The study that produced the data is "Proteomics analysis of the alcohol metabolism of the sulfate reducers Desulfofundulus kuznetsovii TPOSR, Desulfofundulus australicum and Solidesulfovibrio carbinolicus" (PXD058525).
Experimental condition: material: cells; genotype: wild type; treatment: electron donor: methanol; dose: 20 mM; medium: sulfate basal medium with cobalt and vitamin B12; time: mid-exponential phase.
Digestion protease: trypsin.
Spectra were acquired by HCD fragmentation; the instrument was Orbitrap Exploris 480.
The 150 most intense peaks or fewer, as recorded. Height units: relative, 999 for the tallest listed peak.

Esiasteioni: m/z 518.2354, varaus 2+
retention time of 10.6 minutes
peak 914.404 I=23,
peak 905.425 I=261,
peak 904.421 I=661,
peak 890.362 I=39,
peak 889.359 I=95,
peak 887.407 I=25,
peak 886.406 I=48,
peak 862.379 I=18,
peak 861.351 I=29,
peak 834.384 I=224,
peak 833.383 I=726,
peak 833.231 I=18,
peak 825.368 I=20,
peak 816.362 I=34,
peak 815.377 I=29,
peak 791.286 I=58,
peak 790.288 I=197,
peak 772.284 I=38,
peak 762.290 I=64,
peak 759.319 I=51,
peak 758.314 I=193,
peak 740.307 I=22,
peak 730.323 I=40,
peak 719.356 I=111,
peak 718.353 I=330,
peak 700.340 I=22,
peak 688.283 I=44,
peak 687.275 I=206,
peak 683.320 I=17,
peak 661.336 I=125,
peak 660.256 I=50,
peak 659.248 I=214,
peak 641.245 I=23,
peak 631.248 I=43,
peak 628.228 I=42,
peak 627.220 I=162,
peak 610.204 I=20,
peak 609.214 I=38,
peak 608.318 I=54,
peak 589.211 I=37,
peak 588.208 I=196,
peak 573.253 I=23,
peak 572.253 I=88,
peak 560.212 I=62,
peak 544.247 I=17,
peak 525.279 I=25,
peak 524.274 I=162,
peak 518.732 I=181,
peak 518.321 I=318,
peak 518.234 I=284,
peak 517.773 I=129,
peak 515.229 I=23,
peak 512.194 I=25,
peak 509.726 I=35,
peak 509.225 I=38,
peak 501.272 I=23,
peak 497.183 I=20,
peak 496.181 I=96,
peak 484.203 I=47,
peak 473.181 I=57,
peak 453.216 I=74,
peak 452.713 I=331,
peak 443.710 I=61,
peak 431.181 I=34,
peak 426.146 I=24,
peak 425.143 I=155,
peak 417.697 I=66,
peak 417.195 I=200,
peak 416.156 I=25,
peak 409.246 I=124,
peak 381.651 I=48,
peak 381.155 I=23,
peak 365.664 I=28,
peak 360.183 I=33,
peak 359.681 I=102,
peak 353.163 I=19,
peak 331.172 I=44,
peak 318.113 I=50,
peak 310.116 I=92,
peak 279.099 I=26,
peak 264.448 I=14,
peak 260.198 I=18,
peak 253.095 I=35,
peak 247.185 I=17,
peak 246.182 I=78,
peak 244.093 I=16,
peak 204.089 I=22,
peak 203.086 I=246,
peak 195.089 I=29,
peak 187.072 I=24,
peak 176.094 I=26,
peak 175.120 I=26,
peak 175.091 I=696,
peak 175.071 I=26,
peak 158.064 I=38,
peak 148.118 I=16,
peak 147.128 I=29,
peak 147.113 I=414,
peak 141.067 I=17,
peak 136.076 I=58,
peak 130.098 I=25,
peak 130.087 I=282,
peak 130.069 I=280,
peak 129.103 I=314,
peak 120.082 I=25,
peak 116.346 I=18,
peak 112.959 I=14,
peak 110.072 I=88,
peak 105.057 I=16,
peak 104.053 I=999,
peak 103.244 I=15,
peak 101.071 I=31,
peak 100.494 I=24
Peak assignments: {"147.113": "y1", "246.182": "y2", "409.246": "y3", "524.274": "y4", "661.336": "y5", "331.172": "y5++", "718.353": "y6", "359.681": "y6++", "833.383": "y7", "417.195": "y7++", "904.421": "y8", "452.713": "y8++", "203.086": "b2", "318.113": "b3", "512.194": "b5", "627.220": "b6", "790.288": "b7", "889.359": "b8", "129.103": "y1-H2O", "130.087": "y1-NH3", "700.340": "y6-H2O", "815.377": "y7-H2O", "816.362": "y7-NH3", "886.406": "y8-H2O", "443.710": "y8-H2O++", "609.214": "b6-H2O", "175.091": "a2", "484.203": "a5", "762.290": "a7", "509.225": "p-H2O++", "518.234": "p++", "187.072": "int(AD)", "195.089": "int(GH)", "244.093": "int(ADG)", "253.095": "int(HD)", "279.099": "int(DY)", "310.116": "int(DGH)", "381.155": "int(ADGH)", "416.156": "int(HDY)", "425.143": "int(DGHD)", "473.181": "int(GHDY)", "515.229": "int(HDYV)", "104.053": "imm(M)", "110.072": "imm(H)", "136.076": "imm(Y)", "105.057": "imm(M) isotope", "148.118": "y1 isotope", "176.094": "a2 isotope", "204.089": "b2 isotope", "247.185": "y2 isotope", "360.183": "y6++ isotope", "417.697": "y7++ isotope", "426.146": "int(DGHD) isotope", "453.216": "y8++ isotope", "509.726": "p-H2O++ isotope", "518.732": "p++ isotope", "525.279": "y4 isotope", "628.228": "b6 isotope", "719.356": "y6 isotope", "791.286": "b7 isotope", "834.384": "y7 isotope", "887.407": "y8-H2O isotope", "890.362": "b8 isotope", "905.425": "y8 isotope"}
Interpretation: MADGHDYVK (99%)
Elemental formula: C44H66N12O15S
Precursor error: +6.9 ppm
Intensity explained: 76%
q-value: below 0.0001
Measured neutral mass: 1034.456 Da
Residues whose order the peaks leave open: none